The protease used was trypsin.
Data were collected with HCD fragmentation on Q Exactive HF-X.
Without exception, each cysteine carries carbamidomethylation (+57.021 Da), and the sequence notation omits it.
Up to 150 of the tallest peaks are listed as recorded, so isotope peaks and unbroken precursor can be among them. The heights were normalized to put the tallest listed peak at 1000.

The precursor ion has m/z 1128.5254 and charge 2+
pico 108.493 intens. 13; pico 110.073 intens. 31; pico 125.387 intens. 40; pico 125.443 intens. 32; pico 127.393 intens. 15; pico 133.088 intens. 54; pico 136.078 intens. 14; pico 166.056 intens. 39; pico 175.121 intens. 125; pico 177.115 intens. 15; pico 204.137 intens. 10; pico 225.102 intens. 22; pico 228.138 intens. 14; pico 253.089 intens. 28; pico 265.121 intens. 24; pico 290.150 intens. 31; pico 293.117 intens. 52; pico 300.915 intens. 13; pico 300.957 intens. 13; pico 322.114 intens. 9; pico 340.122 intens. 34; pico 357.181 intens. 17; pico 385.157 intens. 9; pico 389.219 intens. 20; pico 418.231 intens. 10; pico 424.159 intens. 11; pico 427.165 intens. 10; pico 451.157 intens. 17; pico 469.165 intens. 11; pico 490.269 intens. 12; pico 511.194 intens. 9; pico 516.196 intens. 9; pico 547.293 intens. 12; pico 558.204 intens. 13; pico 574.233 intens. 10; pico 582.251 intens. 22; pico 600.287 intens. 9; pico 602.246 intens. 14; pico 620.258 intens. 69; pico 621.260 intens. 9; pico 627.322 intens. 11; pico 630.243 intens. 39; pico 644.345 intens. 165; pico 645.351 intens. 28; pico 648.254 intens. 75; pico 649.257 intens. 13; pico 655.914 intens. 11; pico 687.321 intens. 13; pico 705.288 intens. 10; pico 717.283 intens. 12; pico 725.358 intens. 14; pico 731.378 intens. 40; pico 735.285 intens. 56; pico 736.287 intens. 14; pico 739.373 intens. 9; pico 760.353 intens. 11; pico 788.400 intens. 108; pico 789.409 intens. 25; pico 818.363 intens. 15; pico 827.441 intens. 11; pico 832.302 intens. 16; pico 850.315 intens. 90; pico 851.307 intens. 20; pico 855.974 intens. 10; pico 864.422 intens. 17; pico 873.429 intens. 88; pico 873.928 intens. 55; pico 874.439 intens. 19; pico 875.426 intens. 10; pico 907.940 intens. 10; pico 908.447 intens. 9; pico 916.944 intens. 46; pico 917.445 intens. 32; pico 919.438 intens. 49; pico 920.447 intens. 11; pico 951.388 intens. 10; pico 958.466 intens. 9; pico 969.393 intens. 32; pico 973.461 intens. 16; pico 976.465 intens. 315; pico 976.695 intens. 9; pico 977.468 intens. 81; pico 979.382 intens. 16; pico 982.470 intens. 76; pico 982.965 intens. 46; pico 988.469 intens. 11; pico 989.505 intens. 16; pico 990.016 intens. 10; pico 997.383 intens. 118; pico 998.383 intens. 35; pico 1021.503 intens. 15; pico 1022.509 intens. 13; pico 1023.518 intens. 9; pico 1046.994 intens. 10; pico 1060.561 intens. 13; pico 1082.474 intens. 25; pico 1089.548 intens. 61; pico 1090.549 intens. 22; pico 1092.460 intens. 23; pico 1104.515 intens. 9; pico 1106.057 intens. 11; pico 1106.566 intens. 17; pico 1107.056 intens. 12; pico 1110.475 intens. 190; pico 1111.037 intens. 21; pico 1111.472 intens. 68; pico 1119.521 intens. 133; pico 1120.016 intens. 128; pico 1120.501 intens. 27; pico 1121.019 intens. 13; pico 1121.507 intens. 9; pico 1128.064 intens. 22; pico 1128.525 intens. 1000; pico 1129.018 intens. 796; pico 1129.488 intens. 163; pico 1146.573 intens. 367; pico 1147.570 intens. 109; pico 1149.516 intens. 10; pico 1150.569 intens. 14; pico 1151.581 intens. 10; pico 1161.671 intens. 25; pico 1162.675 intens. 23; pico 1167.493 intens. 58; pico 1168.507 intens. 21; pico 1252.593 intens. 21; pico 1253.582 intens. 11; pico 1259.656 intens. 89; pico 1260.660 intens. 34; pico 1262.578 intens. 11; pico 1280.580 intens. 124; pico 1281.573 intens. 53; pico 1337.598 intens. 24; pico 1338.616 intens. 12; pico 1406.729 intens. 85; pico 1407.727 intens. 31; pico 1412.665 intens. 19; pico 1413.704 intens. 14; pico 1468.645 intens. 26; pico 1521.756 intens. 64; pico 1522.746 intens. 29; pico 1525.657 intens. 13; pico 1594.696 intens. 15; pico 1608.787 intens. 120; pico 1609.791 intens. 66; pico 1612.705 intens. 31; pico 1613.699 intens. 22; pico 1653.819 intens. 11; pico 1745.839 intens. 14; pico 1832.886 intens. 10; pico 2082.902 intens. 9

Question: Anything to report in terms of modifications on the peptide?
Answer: No modification to report.

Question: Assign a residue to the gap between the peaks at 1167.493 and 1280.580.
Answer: It works out to 113.087, which fits leucine or isoleucine (L/I) (residue mass 113.084).

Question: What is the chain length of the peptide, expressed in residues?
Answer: Residues: 21.

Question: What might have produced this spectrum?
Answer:
1. YEMSHSDFIGIGMGSPGTVDR, probability 99%

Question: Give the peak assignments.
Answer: 110.073 Imm-H, 136.078 Imm-Y, 175.121 y1, 225.102 internal-SH, 228.138 internal-GIG, 265.121 a2, 290.150 y2, 293.117 b2, 389.219 y3, 424.159 b3, 427.165 internal-SHSD, 490.269 y4, 511.194 b4, 547.293 y5, 620.258 a5, 621.260 a5 M+1, 627.322 y6-NH3, 630.243 b5-H2O, 644.345 y6, 645.351 y6 M+1, 648.254 b5, 649.257 b5 M+1, 717.283 b6-H2O, 731.378 y7, 735.285 b6, 736.287 b6 M+1, 788.400 y8, 789.409 y8 M+1, 832.302 b7-H2O, 850.315 b7, 864.422 y17-H2O++, 873.429 y17++, 873.928 y17++ M+1, 907.940 y18-H2O++, 908.447 y18-H2O++ M+1, 916.944 y18++, 917.445 y18++ M+1, 919.438 y9, 920.447 y9 M+1, 969.393 a8, 973.461 y19-H2O++, 976.465 y10, 977.468 y10 M+1, 979.382 b8-H2O, 982.470 y19++, 982.965 y19++ M+1, 997.383 b8, 998.383 b8 M+1, 1046.994 y20++, 1082.474 a9, 1089.548 y11, 1090.549 y11 M+1, 1092.460 b9-H2O, 1110.475 b9, 1111.472 b9 M+1, 1119.521 parent-H2O++, 1120.016 parent-H2O++ M+1, 1128.525 parent++, 1129.018 parent++ M+1, 1146.573 y12, 1147.570 y12 M+1, 1167.493 b10, 1259.656 y13, 1260.660 y13 M+1, 1262.578 b11-H2O, 1280.580 b11, 1281.573 b11 M+1, 1337.598 b12, 1406.729 y14, 1407.727 y14 M+1, 1468.645 b13, 1521.756 y15, 1525.657 b14, 1594.696 b15-H2O, 1608.787 y16, 1609.791 y16 M+1, 1612.705 b15, 1613.699 b15 M+1, 1745.839 y17, 1832.886 y18

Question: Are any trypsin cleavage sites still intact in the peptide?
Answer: No.